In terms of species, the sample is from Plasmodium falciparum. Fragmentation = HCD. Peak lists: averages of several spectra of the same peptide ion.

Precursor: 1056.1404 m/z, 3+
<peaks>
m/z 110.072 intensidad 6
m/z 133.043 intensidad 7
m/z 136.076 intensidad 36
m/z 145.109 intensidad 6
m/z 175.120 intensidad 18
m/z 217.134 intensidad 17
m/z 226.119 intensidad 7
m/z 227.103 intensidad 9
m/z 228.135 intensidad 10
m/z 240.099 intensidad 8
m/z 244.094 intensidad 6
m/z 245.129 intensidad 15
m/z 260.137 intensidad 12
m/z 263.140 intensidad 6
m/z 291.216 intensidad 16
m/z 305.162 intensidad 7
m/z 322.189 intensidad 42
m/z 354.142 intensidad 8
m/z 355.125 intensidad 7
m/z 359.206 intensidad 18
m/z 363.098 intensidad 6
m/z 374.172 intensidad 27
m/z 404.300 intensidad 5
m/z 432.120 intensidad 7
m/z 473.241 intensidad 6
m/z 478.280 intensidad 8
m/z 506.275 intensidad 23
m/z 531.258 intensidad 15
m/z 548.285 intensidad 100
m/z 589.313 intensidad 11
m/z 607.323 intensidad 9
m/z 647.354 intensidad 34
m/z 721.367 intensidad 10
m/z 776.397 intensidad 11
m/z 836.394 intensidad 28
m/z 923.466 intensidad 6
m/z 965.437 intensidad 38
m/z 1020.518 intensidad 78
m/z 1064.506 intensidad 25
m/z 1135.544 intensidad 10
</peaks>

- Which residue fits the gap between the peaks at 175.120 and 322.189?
  Spacing 147.069 -> phenylalanine (F), residue mass 147.068.

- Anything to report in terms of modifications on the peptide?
  Yes. Modification entry: an iTRAQ 4-plex tag on the N-terminus and carbamidomethylation on C9.

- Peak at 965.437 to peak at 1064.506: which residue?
  The separation is 99.069, consistent with valine (V) at residue mass 99.068.

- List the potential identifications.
  [+144.1021]-DVFTNDEVC[+57.0215]SDSYVQQDPFEVPEFR
Confidence in the match: 0.99
Other possibilities: none in contention

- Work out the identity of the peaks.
  133.043: imm(C(cam)), 136.076: imm(Y), 145.109: cleaved tag, 175.120: y1+, 217.134: internal-PF-CO, 226.119: y3++, 227.103: internal-PE, 228.135: internal-VQ, 244.094: internal-QD, 245.129: internal-PF, 260.137: b1+, 263.140: internal-YV, 305.162: y2-NH3+, 322.189: y2+, 359.206: b2+, 363.098: internal-C[+57.0215]SD, 374.172: internal-PFE, 473.241: internal-PFEV, 478.280: a3+, 506.275: b3+, 531.258: y4-NH3+, 548.285: y4+, 589.313: b4-H2O+, 607.323: b4+, 647.354: y5+, 721.367: b5+, 776.397: y6+, 836.394: b6+, 923.466: y7+, 965.437: b7+, 1020.518: y8+, 1064.506: b8+, 1135.544: y9+